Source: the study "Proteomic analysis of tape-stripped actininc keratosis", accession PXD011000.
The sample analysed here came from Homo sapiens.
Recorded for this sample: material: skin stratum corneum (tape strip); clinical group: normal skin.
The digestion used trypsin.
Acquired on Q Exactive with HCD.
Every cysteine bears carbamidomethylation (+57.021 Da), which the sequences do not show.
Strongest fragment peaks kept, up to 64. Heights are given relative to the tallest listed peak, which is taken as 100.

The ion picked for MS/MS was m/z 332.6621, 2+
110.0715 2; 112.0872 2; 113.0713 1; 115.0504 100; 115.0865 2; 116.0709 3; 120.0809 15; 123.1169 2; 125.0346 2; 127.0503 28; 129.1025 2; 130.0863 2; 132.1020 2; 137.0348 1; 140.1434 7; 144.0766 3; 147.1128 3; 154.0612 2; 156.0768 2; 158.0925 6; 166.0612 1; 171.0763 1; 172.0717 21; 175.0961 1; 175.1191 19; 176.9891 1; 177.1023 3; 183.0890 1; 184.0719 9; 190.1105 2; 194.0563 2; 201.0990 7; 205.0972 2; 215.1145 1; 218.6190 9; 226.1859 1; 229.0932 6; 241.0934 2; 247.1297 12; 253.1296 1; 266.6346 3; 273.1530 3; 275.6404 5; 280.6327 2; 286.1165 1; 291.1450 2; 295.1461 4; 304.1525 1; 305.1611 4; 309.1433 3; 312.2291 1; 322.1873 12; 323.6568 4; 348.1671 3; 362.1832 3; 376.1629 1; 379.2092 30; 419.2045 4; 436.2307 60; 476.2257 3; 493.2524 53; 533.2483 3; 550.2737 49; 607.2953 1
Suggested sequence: GGGGGGFR
Match probability: 99%
Modifications: none; Monoisotopic mass: 663.3089 Da; Precursor error: +1.2 ppm; Intensity explained: 80%; Backbone bonds with an ion: 7 of 7; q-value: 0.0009
Fragment matches:
175.1191	y(1)
322.1873	y(2)
379.2092	y(3)
436.2307	y(4)
218.6190	y(4)++
493.2524	y(5)
247.1297	y(5)++
550.2737	y(6)
275.6404	y(6)++
607.2953	y(7)
304.1525	y(7)++
115.0504	b(2)
172.0717	b(3)
229.0932	b(4)
286.1165	b(5)
158.0925	y(1)-NH3
305.1611	y(2)-NH3
362.1832	y(3)-NH3
419.2045	y(4)-NH3
476.2257	y(5)-NH3
533.2483	y(6)-NH3
154.0612	b(3)-H2O
144.0766	a(3)
201.0990	a(4)
323.6568	prec-H2O++
177.1023	internal GF-CO
205.0972	internal GF
112.0872	imm(R-NH3)
120.0809	imm(F)